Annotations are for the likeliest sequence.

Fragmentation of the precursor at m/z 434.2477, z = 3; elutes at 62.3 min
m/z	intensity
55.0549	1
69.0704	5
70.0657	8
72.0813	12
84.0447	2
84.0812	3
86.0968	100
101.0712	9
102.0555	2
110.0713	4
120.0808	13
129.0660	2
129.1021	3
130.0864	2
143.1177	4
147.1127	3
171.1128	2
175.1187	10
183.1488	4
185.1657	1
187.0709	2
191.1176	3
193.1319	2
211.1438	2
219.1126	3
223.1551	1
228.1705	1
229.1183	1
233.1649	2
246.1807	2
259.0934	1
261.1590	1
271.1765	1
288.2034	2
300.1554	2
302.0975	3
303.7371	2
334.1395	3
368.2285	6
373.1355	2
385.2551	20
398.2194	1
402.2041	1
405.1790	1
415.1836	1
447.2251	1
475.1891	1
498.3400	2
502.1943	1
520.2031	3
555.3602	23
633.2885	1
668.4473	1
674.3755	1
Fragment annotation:
175.1187  y1
288.2034  y2
385.2551  y3
193.1319  y3++
498.3400  y4
555.3602  y5
668.4473  y6
219.1126  b2
334.1395  b3
405.1790  b4
520.2031  b5
633.2885  b6
271.1765  y2-NH3
368.2285  y3-NH3
502.1943  b5-H2O
191.1176  a2
143.1177  int. IG-CO
171.1128  int. IG
183.1488  int. LP-CO
187.0709  int. AD
211.1438  int. LP
229.1183  int. DL
300.1554  int. ADL
302.0975  int. DAD
373.1355  int. ADAD
415.1836  int. DADL
70.0657  imm. P
86.0968  imm. L/I
120.0808  imm. F
Sequence: FADADLIGLPIR
Estimated confidence: very strong, 99%
Modified residues: none | Molecular formula: C60H97N15O17 | Calculated mass: 1299.7187 Da | Intensity explained: 77% | Cleavages seen: 10 of 11 | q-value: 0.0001 | Species: Fructobacillus tropaeoli | Residues whose order the peaks leave open: F1-A2

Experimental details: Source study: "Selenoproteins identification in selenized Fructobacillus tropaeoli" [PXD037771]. The material is from Fructobacillus tropaeoli. Cell-free extract separated by SEC (Superdex 200) with ICP-MS detection of Se; main peak collected, reduced (DTT), alkylated (iodoacetamide), trypsin digested on filter; nanoLC C18 90 min gradient, Q Exactive HF MS/MS. The sample: strain: CRL 2034; material: cell-free extract; medium: MRSf; time: 24 h growth; extract: size-exclusion chromatography selenium peak fraction, trypsin digest. Proteins were digested with trypsin. Fragmentation was carried out by HCD, with Q Exactive HF as the instrument.